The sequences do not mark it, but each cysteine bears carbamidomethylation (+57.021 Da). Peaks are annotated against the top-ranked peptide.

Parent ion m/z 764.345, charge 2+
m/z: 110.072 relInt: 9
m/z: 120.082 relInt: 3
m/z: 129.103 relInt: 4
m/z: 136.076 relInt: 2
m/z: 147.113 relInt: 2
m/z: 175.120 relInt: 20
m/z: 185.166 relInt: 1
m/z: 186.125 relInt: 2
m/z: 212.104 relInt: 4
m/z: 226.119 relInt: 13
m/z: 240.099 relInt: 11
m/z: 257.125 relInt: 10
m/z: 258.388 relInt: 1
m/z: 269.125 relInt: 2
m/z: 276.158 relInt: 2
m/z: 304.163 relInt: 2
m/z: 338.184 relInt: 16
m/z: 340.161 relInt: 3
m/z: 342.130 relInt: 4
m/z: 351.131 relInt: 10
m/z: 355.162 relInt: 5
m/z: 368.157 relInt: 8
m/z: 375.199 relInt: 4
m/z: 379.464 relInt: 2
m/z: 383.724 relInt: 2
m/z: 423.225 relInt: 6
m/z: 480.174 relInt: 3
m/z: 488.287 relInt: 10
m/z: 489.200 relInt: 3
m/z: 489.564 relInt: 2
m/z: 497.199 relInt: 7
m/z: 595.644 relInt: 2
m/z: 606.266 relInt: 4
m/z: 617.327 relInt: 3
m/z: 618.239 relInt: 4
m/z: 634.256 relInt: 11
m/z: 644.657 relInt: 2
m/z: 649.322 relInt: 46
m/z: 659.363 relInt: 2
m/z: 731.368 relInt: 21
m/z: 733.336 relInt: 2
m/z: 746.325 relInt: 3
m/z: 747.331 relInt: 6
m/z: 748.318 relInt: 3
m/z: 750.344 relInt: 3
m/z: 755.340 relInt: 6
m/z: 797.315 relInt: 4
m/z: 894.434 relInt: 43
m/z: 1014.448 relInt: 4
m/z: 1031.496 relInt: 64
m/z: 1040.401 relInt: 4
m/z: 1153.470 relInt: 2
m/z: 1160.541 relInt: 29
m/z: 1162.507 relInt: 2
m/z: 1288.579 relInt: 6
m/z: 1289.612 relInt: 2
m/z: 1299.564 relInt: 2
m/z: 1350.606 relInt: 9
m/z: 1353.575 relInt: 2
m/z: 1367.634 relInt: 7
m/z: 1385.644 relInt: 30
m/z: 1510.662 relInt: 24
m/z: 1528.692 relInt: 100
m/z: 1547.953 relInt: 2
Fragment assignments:
175.120,y1+ +R
304.163,y2+ +E
375.199,y3+ +A
488.287,y4+ +L
617.327,y5+ +E
731.368,y6+ +N
894.434,y7+ +Y
1031.496,y8+ +H
1160.541,y9+ +E
1288.579,y10+ +Q
1385.644,y11+ +P
240.099,b2+ +[Formyl]-NP
368.157,b3+ +Q
497.199,b4+ +E
634.256,b5+ +H
797.315,b6+ +Y
1040.401,b8+ +NE
1153.470,b9+ +L
1353.575,b11+ +AE
1014.448,y8-NH3+
1367.634,y11-H2O+
351.131,b3-NH3+
480.174,b4-NH3+
212.104,a2+
340.161,a3+
606.266,a5+
755.340,p-H2O++
226.119,int. PQ
355.162,int. PQE
110.072,imm H
136.076,imm Y
Putative IDs: {"[Formyl]-NPQEHYNELAER": "strong"}
Modifications: formylation on the N-terminus
Intensity explained: 56%
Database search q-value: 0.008
Neutral mass: 1526.675 Da
Order not shown by the fragments: none

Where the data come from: The analysed material came from Enterobacter cloacae. Sample conditions: strain: ATCC 23355; material: cell lysate; extract: streptavidin enrichment of click-labelled proteins. Cleaved with trypsin. The peptides were measured on Q Exactive Plus. These are deconvoluted peaks, so an ion of higher charge, the precursor included, can appear at its 1+ m/z.